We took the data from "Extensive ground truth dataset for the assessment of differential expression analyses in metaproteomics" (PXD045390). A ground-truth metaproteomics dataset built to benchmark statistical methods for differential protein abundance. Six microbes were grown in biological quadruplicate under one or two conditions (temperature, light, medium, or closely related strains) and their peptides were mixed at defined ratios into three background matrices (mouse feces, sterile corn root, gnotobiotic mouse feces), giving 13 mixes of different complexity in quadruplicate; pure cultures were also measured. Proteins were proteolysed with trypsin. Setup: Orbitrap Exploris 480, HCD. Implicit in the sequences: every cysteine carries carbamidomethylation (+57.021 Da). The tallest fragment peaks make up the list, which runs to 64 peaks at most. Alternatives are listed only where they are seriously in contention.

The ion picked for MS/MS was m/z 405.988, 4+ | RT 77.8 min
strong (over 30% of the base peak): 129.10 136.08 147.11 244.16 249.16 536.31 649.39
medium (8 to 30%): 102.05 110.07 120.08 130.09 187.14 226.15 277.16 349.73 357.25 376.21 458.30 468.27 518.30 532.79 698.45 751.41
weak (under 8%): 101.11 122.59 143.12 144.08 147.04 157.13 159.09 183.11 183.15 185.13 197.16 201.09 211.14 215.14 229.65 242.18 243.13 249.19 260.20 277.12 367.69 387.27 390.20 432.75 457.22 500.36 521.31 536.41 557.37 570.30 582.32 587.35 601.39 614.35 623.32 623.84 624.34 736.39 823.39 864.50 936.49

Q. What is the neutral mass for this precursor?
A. The value is 1619.923 Da, the product of (m/z − 1.00728) and 4.

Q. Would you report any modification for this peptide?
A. No modification to report.

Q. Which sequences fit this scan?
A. KIGDSIHIAEVTLPK - 99%

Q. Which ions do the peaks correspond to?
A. {"101.11": "a1", "102.05": "imm(E)", "110.07": "imm(H)", "122.59": "y2²⁺", "129.10": "y1-H2O", "130.09": "y1-NH3", "147.11": "y1", "157.13": "internal-IA-CO", "183.15": "internal-LP-CO", "185.13": "internal-IA", "187.14": "internal-TL-CO", "201.09": "internal-AE", "211.14": "internal-LP", "215.14": "internal-TL", "226.15": "y2-H2O", "229.65": "y4²⁺", "242.18": "b2", "244.16": "y2", "357.25": "y3", "367.69": "b7-NH3²⁺", "376.21": "b7²⁺", "432.75": "b8²⁺", "458.30": "y4", "468.27": "b9²⁺", "532.79": "b10²⁺", "557.37": "y5", "582.32": "b11²⁺", "614.35": "b6", "623.84": "b12-H2O²⁺", "624.34": "b12-NH3²⁺", "751.41": "b7", "864.50": "b8"}